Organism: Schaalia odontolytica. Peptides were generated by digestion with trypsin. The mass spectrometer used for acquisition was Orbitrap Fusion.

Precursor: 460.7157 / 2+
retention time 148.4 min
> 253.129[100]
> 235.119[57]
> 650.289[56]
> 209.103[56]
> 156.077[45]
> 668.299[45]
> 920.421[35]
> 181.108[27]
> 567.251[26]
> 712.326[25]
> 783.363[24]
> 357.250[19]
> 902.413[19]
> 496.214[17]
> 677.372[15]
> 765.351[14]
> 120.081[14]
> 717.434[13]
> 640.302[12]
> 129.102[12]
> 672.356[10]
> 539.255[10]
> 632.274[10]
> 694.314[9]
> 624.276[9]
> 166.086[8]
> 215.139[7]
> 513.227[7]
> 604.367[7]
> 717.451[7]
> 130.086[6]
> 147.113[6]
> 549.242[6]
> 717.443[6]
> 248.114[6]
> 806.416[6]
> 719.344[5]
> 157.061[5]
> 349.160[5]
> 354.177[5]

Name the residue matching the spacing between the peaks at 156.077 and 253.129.
Peak-to-peak difference 97.052; matches proline (P), residue mass 97.053.

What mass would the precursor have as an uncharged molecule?
919.417 Da, where the mass equals 2 times (m/z − 1.00728).

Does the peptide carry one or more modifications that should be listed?
No, nothing to report.

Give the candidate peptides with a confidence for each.
HAGTEATPH (secure, 99%)

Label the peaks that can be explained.
156.077	y1
181.108	a2
209.103	b2
235.119	y2-H2O
248.114	b3-H2O
253.129	y2
349.160	b4-H2O
354.177	y3
496.214	b5
539.255	a6
549.242	b6-H2O
567.251	b6
640.302	a7
650.289	b7-H2O
668.299	b7
694.314	y7-H2O
712.326	y7
765.351	b8
783.363	y8
920.421	precursor

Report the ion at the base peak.
Assignment for m/z 253.129: y2, i.e. the last 2 residues (PH), charge 1+.